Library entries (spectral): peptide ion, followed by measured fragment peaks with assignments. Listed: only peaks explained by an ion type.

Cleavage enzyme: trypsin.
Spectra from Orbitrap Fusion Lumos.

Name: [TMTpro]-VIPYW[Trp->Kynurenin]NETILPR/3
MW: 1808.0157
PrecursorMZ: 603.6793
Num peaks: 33
136.075 2 immonium Y
175.119 4 y1
233.128 8 int(PY-CO)
244.092 3 int(NE)
255.145 10 y2-NH3
261.123 5 int(PY)
272.171 14 y2
305.214 4 intact tag
327.129 2 int(NET-H2O)
345.139 2 int(NET)
354.144 2 int(YW[Trp->Kynurenin])
368.228 3 y3-NH3
376.288 9 a1
385.255 10 y3
404.283 58 b1
451.197 6 int(PYW[Trp->Kynurenin])
489.373 4 a2
498.339 13 y4
517.367 100 b2
599.386 23 y5
614.419 1 b3
710.419 4 y6-H2O
728.428 13 y6
749.491 3 a4
777.481 7 b4
824.460 1 y7-H2O
825.446 4 y7-NH3
842.471 25 y7
967.558 1 b5
1015.518 5 y8-NH3
1032.545 4 y8
1178.581 1 y9-NH3
1195.607 2 y9
Assignment confidence: 0.90

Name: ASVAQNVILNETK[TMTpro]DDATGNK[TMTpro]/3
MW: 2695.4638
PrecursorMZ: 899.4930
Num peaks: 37
200.103 11 int(AQ)
214.119 11 int(NV)
240.135 40 b3-H2O
243.109 13 int(QN)
258.144 18 b3
305.215 12 intact tag
314.146 15 int(AQN)
327.202 6 int(NVI)
329.182 22 b4
342.177 13 int(QNV)
413.215 22 int(VAQN)
439.229 9 b5-H2O
451.320 30 y1
457.240 6 b5
553.273 7 b6-H2O
554.256 19 b6-NH3
565.362 12 y2
571.284 7 b6
622.385 35 y3
670.351 18 b7
723.430 32 y4
728.916 15 y8^2
779.441 41 y9^2
794.471 33 y5
834.955 7 y10-H2O^2
835.460 9 y10-H2O^2 13C
843.964 15 y10^2
892.475 14 y6-NH3
909.494 20 y6
949.017 14 y12-NH3^2
957.530 100 y12^2
1005.560 16 y13-NH3^2
1014.066 73 y13^2
1024.525 20 y7
1063.601 13 y14^2
1064.100 18 y14^2 13C
1120.618 18 y15^2
Assignment confidence: 0.99